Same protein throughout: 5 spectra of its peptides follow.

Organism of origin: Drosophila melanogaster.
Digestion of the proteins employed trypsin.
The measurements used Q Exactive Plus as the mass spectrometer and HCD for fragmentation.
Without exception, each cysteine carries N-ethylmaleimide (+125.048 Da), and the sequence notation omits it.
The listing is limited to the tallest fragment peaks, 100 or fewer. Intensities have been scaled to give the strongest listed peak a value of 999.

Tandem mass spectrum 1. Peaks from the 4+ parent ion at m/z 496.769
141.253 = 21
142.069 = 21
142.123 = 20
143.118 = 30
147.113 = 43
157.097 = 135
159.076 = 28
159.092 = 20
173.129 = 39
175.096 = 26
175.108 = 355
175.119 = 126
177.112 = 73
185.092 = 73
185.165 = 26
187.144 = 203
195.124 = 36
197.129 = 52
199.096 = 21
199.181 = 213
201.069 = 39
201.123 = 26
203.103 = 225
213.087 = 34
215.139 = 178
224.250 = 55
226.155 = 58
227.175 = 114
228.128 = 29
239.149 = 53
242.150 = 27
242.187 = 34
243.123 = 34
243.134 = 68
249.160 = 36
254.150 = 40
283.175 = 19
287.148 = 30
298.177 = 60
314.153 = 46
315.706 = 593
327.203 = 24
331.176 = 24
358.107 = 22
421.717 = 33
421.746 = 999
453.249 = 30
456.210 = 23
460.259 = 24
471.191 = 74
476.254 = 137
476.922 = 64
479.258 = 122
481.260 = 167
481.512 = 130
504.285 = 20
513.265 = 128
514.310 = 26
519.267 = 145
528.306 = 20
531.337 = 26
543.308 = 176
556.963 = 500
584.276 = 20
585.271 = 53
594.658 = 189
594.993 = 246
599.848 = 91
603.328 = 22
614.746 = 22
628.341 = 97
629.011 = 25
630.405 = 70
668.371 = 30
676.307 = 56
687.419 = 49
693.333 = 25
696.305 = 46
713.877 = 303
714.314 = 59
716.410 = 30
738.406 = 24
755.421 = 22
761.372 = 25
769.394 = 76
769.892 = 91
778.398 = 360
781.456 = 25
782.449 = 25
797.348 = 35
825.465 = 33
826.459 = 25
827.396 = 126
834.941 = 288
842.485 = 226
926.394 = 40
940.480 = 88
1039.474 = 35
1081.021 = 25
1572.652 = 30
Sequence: TTILECLKDPDVSIRR [confident]
Assigned peaks: 175.119: y1 | 531.337: y4 | 630.405: y5 | 315.706: y5²⁺ | 842.485: y7 | 421.746: y7²⁺ | 479.258: y8²⁺ | 543.308: y9²⁺ | 599.848: y10²⁺ | 713.877: y11²⁺ | 476.254: y11³⁺ | 778.398: y12²⁺ | 519.267: y12³⁺ | 834.941: y13²⁺ | 556.963: y13³⁺ | 594.658: y14³⁺ | 628.341: y15³⁺ | 203.103: b2 | 514.310: y4-NH3 | 825.465: y7-NH3 | 940.480: y8-NH3 | 769.394: y12-H2O²⁺ | 769.892: y12-NH3²⁺ | 185.092: b2-H2O | 298.177: b3-H2O | 175.108: a2 | 173.129: internal SI-CO | 187.144: internal TI-CO | 197.129: internal TI-H2O | 199.181: internal IL-CO | 201.123: internal SI | 213.087: internal DP | 215.139: internal TI | 227.175: internal IL | 242.187: internal LK | 243.134: internal LE | 358.107: internal EC | 456.210: internal KDPD | 471.191: internal LEC | 584.276: internal ILEC | 585.271: internal CLKD | 668.371: internal PDVSIR | 594.993: y14³⁺ M+1

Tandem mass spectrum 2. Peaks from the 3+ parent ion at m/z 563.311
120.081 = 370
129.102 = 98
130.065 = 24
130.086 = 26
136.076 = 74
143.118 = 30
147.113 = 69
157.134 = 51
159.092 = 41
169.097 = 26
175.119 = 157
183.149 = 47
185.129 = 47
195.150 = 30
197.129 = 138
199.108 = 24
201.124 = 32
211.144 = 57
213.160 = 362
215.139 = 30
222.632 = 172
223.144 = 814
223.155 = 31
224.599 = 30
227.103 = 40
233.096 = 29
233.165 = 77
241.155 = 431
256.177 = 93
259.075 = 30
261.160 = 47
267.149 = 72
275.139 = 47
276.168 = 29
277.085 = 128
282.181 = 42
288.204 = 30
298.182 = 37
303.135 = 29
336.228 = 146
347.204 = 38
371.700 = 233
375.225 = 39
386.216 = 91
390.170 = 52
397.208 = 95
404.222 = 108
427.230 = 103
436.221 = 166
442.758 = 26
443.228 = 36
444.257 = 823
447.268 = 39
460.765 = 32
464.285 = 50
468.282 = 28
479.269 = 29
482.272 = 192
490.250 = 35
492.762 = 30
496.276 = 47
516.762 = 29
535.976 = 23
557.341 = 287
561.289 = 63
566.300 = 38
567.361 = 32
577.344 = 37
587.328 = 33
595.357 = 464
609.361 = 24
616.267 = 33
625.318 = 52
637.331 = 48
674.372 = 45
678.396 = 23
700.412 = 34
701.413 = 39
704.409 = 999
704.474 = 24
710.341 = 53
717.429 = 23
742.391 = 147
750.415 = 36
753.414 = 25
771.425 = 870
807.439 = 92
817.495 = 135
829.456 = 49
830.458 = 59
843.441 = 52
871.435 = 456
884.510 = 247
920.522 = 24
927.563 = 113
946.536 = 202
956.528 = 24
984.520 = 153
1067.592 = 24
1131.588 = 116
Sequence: RVPELM[Oxidation]EIFLPATR [confident]
Assigned peaks: 175.119: y1 | 276.168: y2 | 347.204: y3 | 444.257: y4 | 222.632: y4²⁺ | 557.341: y5 | 704.409: y6 | 817.495: y7 | 946.536: y8 | 256.177: b2 | 482.272: b4 | 595.357: b5 | 298.182: b5²⁺ | 742.391: b6 | 371.700: b6²⁺ | 871.435: b7 | 436.221: b7²⁺ | 984.520: b8 | 492.762: b8²⁺ | 1131.588: b9 | 566.300: b9²⁺ | 427.230: y4-NH3 | 120.081: b2-NH3²⁺ | 577.344: b5-H2O | 678.396: b6-CH4SO | 807.439: b7-CH4SO | 920.522: b8-CH4SO | 1067.592: b9-CH4SO | 567.361: a5 | 843.441: a7 | 956.528: a8 | 169.097: internal PA | 183.149: internal LP-CO | 197.129: internal VP | 199.108: internal PE-CO | 211.144: internal LP | 227.103: internal PE | 233.165: internal IF-CO | 259.075: internal M[Oxidation]E-H2O | 261.160: internal IF | 277.085: internal M[Oxidation]E | 282.181: internal LPA | 390.170: internal ELM[Oxidation] | 616.267: internal PELM[Oxidation]E

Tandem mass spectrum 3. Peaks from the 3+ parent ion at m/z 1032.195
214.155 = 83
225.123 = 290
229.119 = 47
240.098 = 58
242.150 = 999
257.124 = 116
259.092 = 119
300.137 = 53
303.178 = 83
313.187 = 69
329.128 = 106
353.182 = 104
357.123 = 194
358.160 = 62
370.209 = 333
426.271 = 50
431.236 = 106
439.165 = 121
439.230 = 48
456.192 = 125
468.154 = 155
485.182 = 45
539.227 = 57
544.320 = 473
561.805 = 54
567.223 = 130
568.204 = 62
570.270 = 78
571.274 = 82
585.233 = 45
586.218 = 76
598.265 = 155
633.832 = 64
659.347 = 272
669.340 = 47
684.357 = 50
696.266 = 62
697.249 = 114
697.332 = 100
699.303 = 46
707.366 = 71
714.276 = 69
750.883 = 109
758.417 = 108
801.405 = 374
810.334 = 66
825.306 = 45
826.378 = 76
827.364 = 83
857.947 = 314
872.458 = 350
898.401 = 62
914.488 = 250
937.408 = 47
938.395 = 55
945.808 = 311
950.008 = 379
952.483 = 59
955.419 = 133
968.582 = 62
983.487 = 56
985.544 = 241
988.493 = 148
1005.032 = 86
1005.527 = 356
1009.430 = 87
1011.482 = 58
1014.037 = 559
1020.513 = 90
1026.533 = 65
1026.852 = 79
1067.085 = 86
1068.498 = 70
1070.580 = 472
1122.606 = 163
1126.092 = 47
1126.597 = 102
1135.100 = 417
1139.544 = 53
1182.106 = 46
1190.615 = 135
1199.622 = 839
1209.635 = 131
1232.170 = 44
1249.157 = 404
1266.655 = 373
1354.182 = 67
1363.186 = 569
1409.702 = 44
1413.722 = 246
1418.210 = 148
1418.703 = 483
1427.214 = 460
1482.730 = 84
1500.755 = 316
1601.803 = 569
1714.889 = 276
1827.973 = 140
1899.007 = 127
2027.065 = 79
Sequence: LQQCVEEIQALITSFGSHLNVDLQQR [confident]
Assigned peaks: 303.178: y2 | 431.236: y3 | 544.320: y4 | 659.347: y5 | 758.417: y6 | 872.458: y7 | 985.544: y8 | 1122.606: y9 | 561.805: y9²⁺ | 1209.635: y10 | 1266.655: y11 | 633.832: y11²⁺ | 1413.722: y12 | 707.366: y12²⁺ | 1500.755: y13 | 750.883: y13²⁺ | 1601.803: y14 | 801.405: y14²⁺ | 1714.889: y15 | 857.947: y15²⁺ | 1827.973: y16 | 914.488: y16²⁺ | 1899.007: y17 | 950.008: y17²⁺ | 2027.065: y18 | 1014.037: y18²⁺ | 1070.580: y19²⁺ | 1135.100: y20²⁺ | 1199.622: y21²⁺ | 1249.157: y22²⁺ | 1363.186: y23²⁺ | 1427.214: y24²⁺ | 242.150: b2 | 370.209: b3 | 598.265: b4 | 697.332: b5 | 826.378: b6 | 955.419: b7 | 1068.498: b8 | 1005.032: y18-H2O²⁺ | 1005.527: y18-NH3²⁺ | 1126.092: y20-H2O²⁺ | 1126.597: y20-NH3²⁺ | 1190.615: y21-H2O²⁺ | 1354.182: y23-H2O²⁺ | 1418.210: y24-H2O²⁺ | 1418.703: y24-NH3²⁺ | 225.123: b2-NH3 | 353.182: b3-NH3 | 937.408: b7-H2O | 938.395: b7-NH3 | 214.155: a2 | 570.270: a4 | 669.340: a5 | 229.119: internal VE | 257.124: internal QQ | 259.092: internal EE | 313.187: internal IQA | 329.128: internal QC-CO | 357.123: internal QC | 358.160: internal VEE | 426.271: internal IQAL | 456.192: internal QCV | 485.182: internal QQC | 585.233: internal QCVE | 586.218: internal CVEE

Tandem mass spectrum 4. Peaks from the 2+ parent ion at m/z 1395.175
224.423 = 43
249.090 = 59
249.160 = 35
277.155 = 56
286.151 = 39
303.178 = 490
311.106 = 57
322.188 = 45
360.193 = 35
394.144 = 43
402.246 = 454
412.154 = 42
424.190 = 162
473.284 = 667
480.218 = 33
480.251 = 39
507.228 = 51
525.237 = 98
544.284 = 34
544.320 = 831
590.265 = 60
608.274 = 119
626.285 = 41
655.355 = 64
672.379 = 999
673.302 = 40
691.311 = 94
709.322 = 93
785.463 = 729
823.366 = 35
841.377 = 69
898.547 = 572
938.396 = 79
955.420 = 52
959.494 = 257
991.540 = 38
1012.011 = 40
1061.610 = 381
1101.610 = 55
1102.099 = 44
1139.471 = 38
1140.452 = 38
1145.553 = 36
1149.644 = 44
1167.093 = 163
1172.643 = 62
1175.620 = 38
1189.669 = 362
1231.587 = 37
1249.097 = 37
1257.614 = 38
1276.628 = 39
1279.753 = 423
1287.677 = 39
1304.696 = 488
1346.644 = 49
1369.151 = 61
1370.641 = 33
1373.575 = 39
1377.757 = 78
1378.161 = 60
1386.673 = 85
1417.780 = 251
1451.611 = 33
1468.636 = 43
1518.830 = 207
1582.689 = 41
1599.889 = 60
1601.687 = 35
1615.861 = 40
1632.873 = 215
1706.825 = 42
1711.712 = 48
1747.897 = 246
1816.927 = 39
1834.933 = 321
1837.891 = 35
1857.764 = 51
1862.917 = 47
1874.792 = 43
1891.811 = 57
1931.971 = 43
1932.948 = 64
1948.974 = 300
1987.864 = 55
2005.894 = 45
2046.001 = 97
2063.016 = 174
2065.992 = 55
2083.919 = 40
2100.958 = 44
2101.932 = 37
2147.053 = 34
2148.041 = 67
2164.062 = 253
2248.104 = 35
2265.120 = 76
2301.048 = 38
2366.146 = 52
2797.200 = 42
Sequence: IYM[Oxidation]TTTNNSDNTLDQYLLQAAVQR [confident]
Assigned peaks: 303.178: y2 | 402.246: y3 | 473.284: y4 | 544.320: y5 | 672.379: y6 | 785.463: y7 | 898.547: y8 | 1061.610: y9 | 1189.669: y10 | 1304.696: y11 | 1417.780: y12 | 1518.830: y13 | 1632.873: y14 | 1747.897: y15 | 1834.933: y16 | 1948.974: y17 | 2063.016: y18 | 2164.062: y19 | 2265.120: y20 | 2366.146: y21 | 277.155: b2 | 424.190: b3 | 525.237: b4 | 626.285: b5 | 841.377: b7 | 955.420: b8 | 1891.811: b16 | 286.151: y2-NH3 | 655.355: y6-NH3 | 1172.643: y10-NH3 | 1287.677: y11-NH3 | 1816.927: y16-H2O | 2046.001: y18-NH3 | 2147.053: y19-NH3 | 2248.104: y20-NH3 | 360.193: b3-CH4SO | 507.228: b4-H2O | 608.274: b5-H2O | 709.322: b6-H2O | 823.366: b7-H2O | 938.396: b8-NH3 | 1139.471: b10-H2O | 1140.452: b10-NH3 | 1468.636: b13-NH3 | 1711.712: b15-NH3 | 1874.792: b16-NH3 | 1987.864: b17-NH3 | 2100.958: b18-NH3 | 249.160: a2 | 1386.673: p-NH3²⁺ | 249.090: internal M[Oxidation]T | 311.106: internal YM[Oxidation] | 394.144: internal YM[Oxidation]T-H2O | 412.154: internal YM[Oxidation]T | 2148.041: y19-NH3 M+1

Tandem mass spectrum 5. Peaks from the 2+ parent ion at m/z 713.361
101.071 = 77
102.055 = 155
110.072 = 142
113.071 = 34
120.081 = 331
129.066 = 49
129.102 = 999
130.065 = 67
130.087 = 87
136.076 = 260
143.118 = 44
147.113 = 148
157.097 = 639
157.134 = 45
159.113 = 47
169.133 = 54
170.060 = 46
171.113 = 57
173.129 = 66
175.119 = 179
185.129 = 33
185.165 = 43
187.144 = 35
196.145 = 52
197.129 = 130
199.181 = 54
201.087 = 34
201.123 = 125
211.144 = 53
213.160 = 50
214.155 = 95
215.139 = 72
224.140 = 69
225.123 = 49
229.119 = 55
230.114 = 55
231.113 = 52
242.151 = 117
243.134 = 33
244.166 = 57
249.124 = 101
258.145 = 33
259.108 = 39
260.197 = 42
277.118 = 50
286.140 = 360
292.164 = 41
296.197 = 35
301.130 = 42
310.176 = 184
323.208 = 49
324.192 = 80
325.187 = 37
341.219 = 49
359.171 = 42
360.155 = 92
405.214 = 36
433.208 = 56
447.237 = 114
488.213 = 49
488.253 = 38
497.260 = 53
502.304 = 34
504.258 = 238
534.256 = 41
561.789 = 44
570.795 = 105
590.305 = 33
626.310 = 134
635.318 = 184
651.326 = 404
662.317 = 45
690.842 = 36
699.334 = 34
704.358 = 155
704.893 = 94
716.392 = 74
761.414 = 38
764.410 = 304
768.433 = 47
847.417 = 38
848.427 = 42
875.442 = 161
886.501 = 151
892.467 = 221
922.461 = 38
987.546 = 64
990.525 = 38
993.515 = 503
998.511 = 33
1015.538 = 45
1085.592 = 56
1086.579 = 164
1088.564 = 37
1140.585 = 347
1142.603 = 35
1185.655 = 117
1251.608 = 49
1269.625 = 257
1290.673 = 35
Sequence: GVEFTQLFGHYK [confident]
Assigned peaks: 147.113: y1 | 310.176: y2 | 447.237: y3 | 504.258: y4 | 651.326: y5 | 764.410: y6 | 892.467: y7 | 993.515: y8 | 497.260: y8²⁺ | 1140.585: y9 | 570.795: y9²⁺ | 1269.625: y10 | 635.318: y10²⁺ | 157.097: b2 | 286.140: b3 | 433.208: b4 | 534.256: b5 | 662.317: b6 | 922.461: b8 | 130.087: y1-NH3 | 292.164: y2-H2O | 875.442: y7-NH3 | 488.253: y8-H2O²⁺ | 561.789: y9-H2O²⁺ | 1251.608: y10-H2O | 626.310: y10-H2O²⁺ | 129.102: a2 | 258.145: a3 | 405.214: a4 | 704.358: p-H2O²⁺ | 201.123: internal VE-CO | 214.155: internal QL-CO | 229.119: internal VE | 230.114: internal TQ | 231.113: internal FT-H2O | 242.151: internal QL | 249.124: internal FT | 259.108: internal EF-H2O | 277.118: internal EF | 301.130: internal HY | 101.071: Q immonium | 102.055: E immonium | 110.072: H immonium | 120.081: F immonium | 136.076: Y immonium

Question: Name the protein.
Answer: AP-1 complex subunit gamma (AP-1gamma, Q7KVR8).

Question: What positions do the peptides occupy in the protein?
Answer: RVPELMEIFLPATR (208-221), TTILECLKDPDVSIRR (395-410), LQQCVEEIQALITSFGSHLNVDLQQR (587-612), GVEFTQLFGHYK (613-624), IYMTTTNNSDNTLDQYLLQAAVQR (890-913).

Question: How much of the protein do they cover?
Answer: They cover 9% of the protein, 92 of its 982 residues.